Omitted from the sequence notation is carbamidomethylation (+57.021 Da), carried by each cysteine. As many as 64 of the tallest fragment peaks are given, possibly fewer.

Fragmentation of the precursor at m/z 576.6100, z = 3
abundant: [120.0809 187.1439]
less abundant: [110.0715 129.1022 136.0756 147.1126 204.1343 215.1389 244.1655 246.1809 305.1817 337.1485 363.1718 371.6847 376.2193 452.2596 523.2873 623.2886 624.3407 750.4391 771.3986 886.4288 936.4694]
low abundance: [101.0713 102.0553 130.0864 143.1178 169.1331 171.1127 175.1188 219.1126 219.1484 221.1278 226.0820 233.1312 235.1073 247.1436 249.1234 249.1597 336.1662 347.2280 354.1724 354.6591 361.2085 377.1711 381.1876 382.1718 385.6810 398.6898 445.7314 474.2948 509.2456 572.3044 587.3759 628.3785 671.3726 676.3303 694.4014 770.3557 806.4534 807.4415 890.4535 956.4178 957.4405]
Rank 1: GSVHQNFADFTFATGK via the M+1 peak [strong, 90%]
PTMs: none
Elemental formula: C78H111N21O24
Calculated monoisotopic mass: 1725.8111 Da
Bond coverage: 11 of 15
Source protein: Platelet-activating factor acetylhydrolase (PLA2G7, Q13093)
Neutral mass: 1726.808 Da (M+1 peak)
Fragment matches:
mz,ion
147.1126,y1
204.1343,y2
305.1817,y3
376.2193,y4
523.2873,y5
771.3986,y7
886.4288,y8
381.1876,b4
509.2456,b5
623.2886,b6
770.3557,b7
385.6810,b7(2+)
956.4178,b9
129.1022,y1-18
130.0864,y1-17
377.1711,b7-17(2+)
219.1126,int. FA
221.1278,int. FT-28
249.1234,int. FT
101.0713,Q immonium
110.0715,H immonium
120.0809,F immonium

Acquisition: Sampled organism(s): Homo sapiens. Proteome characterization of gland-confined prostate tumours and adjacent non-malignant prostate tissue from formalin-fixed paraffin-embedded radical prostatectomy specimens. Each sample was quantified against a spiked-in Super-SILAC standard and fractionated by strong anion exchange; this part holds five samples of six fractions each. The sample: material: prostate tissue, formalin-fixed paraffin-embedded; method: Super-SILAC spike-in standard, SAX fractionation, Q Exactive; extract: whole cell protein extract, FASP digest. Proteins were proteolysed with trypsin. Fragmentation type: HCD.